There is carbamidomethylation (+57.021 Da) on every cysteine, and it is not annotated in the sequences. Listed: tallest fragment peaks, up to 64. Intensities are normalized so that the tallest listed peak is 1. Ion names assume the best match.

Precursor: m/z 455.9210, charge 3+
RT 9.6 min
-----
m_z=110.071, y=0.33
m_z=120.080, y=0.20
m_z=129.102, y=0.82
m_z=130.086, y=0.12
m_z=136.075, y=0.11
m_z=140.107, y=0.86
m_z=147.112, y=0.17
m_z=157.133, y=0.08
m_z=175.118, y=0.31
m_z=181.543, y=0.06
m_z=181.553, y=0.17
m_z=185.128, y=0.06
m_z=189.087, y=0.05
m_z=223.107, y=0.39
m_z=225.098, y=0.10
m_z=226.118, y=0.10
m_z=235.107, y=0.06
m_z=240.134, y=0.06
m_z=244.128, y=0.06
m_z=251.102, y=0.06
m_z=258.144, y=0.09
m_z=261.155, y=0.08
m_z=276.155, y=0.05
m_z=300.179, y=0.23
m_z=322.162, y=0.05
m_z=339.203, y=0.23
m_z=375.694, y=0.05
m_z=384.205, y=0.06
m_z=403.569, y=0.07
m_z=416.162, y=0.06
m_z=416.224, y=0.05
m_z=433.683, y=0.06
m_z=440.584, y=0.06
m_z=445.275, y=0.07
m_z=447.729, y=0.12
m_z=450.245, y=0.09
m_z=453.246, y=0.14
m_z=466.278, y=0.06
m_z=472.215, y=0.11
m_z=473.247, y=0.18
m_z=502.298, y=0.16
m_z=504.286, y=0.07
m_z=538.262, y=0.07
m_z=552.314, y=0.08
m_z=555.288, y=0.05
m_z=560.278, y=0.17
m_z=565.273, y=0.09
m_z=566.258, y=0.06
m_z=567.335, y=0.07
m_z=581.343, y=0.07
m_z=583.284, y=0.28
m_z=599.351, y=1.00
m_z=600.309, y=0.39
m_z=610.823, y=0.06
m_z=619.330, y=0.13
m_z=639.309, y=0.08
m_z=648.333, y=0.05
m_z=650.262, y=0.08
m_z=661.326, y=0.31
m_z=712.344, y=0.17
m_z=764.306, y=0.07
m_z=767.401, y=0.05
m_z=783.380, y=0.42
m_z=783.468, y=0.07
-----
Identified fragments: 147.112: y1, 261.155: y2, 445.275: y3, 502.298: y4, 599.351: y5, 300.179: y5(2+), 783.468: y6, 504.286: y8(2+), 619.330: y10(2+), 583.284: b5, 767.401: b6, 384.205: b6(2+), 129.102: y1-H2O, 130.086: y1-NH3, 244.128: y2-NH3, 565.273: b5-H2O, 566.258: b5-NH3, 375.694: b6-NH3(2+), 555.288: a5, 450.245: precursor-NH3(3+), 339.203: K[Propionyl]PG internal, 453.246: PGK[Propionyl]N internal, 538.262: ESHK[Propionyl] internal, 110.071: imm(H)
Leading candidate: KTESHK[Propionyl]PGK[Propionyl]NK, probability 0.90
Mods: propionylation on K6 and propionylation on K9; Formula: C59H100N18O19; Precursor mass error: -0.0 ppm; Share of listed intensity explained: 44%; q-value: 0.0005; Protein: Histone H2A type 2-B (H2AC21, Q8IUE6); Residues whose order the peaks leave open: T2-E3, S4-H5

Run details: Organisms in this study: Escherichia coli and Homo sapiens. Proteins were digested with trypsin. Instrument: Orbitrap Eclipse (fragmentation by HCD).